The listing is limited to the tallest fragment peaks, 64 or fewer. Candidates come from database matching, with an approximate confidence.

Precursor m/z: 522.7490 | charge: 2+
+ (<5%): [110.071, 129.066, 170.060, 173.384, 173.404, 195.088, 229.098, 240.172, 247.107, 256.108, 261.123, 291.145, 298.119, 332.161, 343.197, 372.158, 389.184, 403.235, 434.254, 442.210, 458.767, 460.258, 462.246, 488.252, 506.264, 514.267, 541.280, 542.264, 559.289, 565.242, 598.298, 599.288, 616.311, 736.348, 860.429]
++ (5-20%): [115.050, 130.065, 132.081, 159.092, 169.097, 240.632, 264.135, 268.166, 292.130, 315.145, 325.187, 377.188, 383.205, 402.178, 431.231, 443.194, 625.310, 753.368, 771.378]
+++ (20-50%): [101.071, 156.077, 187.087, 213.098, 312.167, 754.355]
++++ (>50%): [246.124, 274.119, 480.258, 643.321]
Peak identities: 156.077 is y1 +H, 213.098 is y2 +G, 312.167 is y3 +V, 383.205 is y4 +A, 480.258 is y5 +P, 240.632 is y5^2, 643.321 is y6 +Y, 771.378 is y7 +Q, 274.119 is b2 +SW, 402.178 is b3 +Q, 565.242 is b4 +Y, 195.088 is y2-H2O, 754.355 is y7-NH3, 256.108 is b2-H2O, 246.124 is a2, 169.097 is PA internal, 261.123 is YP internal, 264.135 is QY-CO internal, 268.166 is PAV internal, 292.130 is QY internal, 315.145 is WQ internal, 325.187 is PAVG internal, 332.161 is YPA internal, 389.184 is QYP internal, 431.231 is YPAV internal, 101.071 is immonium Q, 110.071 is immonium H, 159.092 is immonium W
Sequences that fit:
1. SWQYPAVGH: very high, 99%
Modifications: none; Formula: C49H65N13O13; Calculated mass: 1043.4825 Da; Mass error: +0.9 ppm; Cleavages seen: 7 of 8; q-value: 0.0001; Protein match: Uncharacterized protein (FEAC_15460, A0A0D8FV03); Position in protein: 41-49; Precursor neutral mass: 1043.483 Da; Residues whose order the peaks leave open: S1-W2

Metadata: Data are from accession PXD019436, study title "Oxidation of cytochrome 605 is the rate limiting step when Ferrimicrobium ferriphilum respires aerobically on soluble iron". Sample: Ferrimicrobium acidiphilum DSM 19497. Sample details: run type: fraction series; strain: DSM 19497; material: cells; fraction: basic reverse phase fraction 08. Digested with trypsin. Instrument and fragmentation method: Orbitrap Fusion, HCD.